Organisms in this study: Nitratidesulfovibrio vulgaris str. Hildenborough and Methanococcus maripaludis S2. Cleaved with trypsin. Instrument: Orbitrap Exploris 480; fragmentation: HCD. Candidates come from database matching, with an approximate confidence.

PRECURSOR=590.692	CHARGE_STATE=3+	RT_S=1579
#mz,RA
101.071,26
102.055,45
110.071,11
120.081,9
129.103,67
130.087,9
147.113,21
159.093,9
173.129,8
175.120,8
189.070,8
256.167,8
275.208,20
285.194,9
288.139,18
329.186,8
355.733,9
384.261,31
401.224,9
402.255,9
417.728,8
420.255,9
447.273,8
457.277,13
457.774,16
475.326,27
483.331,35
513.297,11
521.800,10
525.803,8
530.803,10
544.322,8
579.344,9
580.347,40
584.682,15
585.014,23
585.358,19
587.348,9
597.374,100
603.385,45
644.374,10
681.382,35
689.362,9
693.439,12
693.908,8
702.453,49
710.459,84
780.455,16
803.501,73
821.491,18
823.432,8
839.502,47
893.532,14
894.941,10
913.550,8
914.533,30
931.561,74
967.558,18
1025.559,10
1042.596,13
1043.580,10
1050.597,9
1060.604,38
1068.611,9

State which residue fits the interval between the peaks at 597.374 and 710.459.
Spacing 113.085 -> leucine or isoleucine (L/I), residue mass 113.084.

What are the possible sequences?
{"KGVVVNIEQTVQSIKK": "99%"}

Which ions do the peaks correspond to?
imm Q 101.071; imm E 102.055; y1-H2O 129.103; y1-NH3 130.087; y1 147.113; int. GVV 256.167; y2 275.208; b3 285.194; int. QTV 329.186; b7^2+ 355.733; b4 384.261; y7^2+ 402.255; b8^2+ 420.255; y8-H2O^2+ 457.277; y8-NH3^2+ 457.774; y4 475.326; b5 483.331; y9-H2O^2+ 521.800; b10-H2O^2+ 525.803; y9^2+ 530.803; b6-NH3 580.347; parent-H2O^3+ 584.682; parent-NH3^3+ 585.014; y10^2+ 587.348; b6 597.374; y5 603.385; y11^2+ 644.374; b7-NH3 693.439; y12^2+ 693.908; y6 702.453; b7 710.459; y7 803.501; y15^2+ 821.491; b8 839.502; y8-H2O 913.550; y8-NH3 914.533; y8 931.561; b9 967.558; y9-H2O 1042.596; y9-NH3 1043.580; b10-H2O 1050.597; y9 1060.604; b10 1068.611

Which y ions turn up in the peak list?
y1, y2, y4, y5, y6, y7, y8, y9, y10, y11, y12 and y15.

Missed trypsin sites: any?
2, located after K1 and K15.